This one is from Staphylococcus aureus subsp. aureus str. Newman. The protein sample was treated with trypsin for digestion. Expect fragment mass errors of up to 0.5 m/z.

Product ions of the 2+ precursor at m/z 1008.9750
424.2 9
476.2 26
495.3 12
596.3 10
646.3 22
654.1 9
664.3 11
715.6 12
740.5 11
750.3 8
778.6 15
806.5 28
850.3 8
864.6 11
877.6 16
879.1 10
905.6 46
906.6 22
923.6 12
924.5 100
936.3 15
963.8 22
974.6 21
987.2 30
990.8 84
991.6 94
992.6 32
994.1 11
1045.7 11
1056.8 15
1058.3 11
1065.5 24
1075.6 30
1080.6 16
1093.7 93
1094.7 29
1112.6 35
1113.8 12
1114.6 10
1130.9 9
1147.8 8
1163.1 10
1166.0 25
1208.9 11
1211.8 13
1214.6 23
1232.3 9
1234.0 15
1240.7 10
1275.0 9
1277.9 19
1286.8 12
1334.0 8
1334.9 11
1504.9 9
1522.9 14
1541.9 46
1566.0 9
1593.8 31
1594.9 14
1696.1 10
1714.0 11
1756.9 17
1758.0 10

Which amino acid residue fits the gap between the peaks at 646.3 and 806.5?
A gap of 160.2 fits cysteine (C) with carbamidomethylation, residue mass 160.0.

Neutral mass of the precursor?
The calculation (m/z − 1.00728) × 2 returns 2015.935 Da.

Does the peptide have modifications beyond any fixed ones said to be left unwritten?
Yes, as follows: carbamidomethylation on C7.

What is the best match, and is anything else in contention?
{"FRGDGLC[Carbamidomethyl]VSTPSGSTAYNK": "very high, 99%"}

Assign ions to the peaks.
m/z 424.2: y3
m/z 476.2: b4
m/z 495.3: y4
m/z 596.3: y5
m/z 646.3: b6
m/z 740.5: y7
m/z 778.6: a7
m/z 806.5: b7
m/z 879.1: b17^2
m/z 905.6: b8
m/z 924.5: y9
m/z 974.6: b9-H2O
m/z 1075.6: b10-H2O
m/z 1093.7: b10
m/z 1112.6: y11
m/z 1211.8: y12
m/z 1522.9: b15
m/z 1541.9: y15
m/z 1593.8: b16
m/z 1594.9: b16 13C
m/z 1714.0: y17
m/z 1756.9: b17
m/z 1758.0: b17 13C

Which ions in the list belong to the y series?
y3, y4, y5, y7, y9, y11, y12, y15 and y17.

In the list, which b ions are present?
b4, b6, b7, b8, b10, b15, b16 and b17.

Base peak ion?
The ion observed at m/z 924.5 is y9. It represents the last 9 residues (PSGSTAYNK), charge 1+.

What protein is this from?
NAD kinase (nadK, A6QFL7), residues 148 to 166.